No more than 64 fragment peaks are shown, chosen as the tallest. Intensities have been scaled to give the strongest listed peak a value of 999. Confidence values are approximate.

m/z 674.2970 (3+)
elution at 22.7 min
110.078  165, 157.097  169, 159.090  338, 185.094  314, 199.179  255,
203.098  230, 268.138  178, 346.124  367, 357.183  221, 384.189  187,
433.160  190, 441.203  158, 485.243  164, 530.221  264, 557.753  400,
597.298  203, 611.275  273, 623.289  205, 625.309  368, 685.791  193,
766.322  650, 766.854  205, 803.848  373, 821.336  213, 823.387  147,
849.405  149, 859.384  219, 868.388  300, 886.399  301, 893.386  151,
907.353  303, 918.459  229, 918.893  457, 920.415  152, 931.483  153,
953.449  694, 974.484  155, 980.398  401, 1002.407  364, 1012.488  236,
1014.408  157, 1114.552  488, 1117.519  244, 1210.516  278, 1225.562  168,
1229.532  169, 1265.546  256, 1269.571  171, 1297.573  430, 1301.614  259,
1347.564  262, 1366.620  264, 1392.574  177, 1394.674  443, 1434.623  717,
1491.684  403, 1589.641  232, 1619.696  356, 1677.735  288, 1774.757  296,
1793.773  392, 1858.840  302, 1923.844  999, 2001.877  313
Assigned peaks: {"a2": 157.097, "imm(W)": 159.090, "b2": 185.094, "b3-H2O": 268.138, "internal TED": 346.124, "internal STED": 433.160, "b5": 530.221, "y9²⁺": 557.753, "b6-H2O": 611.275, "b13²⁺": 766.322, "y13²⁺": 803.848, "b14²⁺": 859.384, "y14²⁺": 868.388, "b8": 907.353, "y15²⁺": 918.893, "y9": 1114.552, "y10": 1229.532, "b11": 1265.546, "y11": 1392.574, "y12": 1491.684, "y13-NH3": 1589.641, "b15": 1774.757, "y16": 1923.844}
Proposed peptides:
* PSTEDVYDCRVEHWGLD | 99%
Chemical formula: C87H125N23O31S
Theoretical neutral mass: 2019.8633 Da
Bond coverage: 12 of 16
Source protein: HLA class II histocompatibility antigen, DR alpha chain (HLA-DRA, P01903)
Taxon: Homo sapiens

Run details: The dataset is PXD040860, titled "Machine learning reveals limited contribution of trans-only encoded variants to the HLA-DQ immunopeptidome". Material from Homo sapiens was analysed. Experimental condition: run type: fraction series; strain: IHW09093; material: HLA-homozygous B lymphoblastoid cells; medium: RPMI with 15% fetal bovine serum and sodium pyruvate; extract: HLA-DQ-bound peptides (SPVL3 antibody affinity eluate); fraction: RP-HPLC fraction 22. Proteolytic digestion was not part of the sample preparation. Source instrument: TripleTOF 5600.